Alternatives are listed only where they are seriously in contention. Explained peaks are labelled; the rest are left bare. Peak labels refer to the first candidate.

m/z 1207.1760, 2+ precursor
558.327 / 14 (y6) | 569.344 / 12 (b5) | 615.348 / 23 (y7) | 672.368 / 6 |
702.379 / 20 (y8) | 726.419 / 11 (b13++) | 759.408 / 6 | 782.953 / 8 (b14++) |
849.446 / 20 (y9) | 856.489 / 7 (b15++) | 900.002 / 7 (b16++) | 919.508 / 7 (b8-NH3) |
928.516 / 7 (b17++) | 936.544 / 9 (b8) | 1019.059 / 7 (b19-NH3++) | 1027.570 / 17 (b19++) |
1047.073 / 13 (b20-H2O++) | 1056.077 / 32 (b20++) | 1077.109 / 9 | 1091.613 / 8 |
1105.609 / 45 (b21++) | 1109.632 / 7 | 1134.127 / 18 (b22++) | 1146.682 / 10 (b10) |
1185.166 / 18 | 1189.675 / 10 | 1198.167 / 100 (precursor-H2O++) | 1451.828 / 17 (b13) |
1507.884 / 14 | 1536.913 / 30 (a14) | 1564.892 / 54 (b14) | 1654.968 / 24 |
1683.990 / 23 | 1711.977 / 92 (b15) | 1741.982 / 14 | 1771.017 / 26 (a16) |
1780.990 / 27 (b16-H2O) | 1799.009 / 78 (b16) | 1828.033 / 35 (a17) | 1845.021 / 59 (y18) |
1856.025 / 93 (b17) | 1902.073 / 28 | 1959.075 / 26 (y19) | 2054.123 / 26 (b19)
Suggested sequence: VGLK(cam)NPNRPIASFIFSGPTGVGK (confidence 55%); (cam)-VGLKNPNRPIASFIFSGPTGVGK (confidence 15%)
Positional isomers that this scan does not fully resolve.
Observed mass: 2412.337 Da

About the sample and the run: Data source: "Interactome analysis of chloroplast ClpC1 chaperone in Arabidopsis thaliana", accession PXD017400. The sample material stems from Arabidopsis thaliana. Sample conditions: material: rosette leaf, StrepTactin affinity eluate. Cleavage enzyme: trypsin. Instrument | Q Exactive.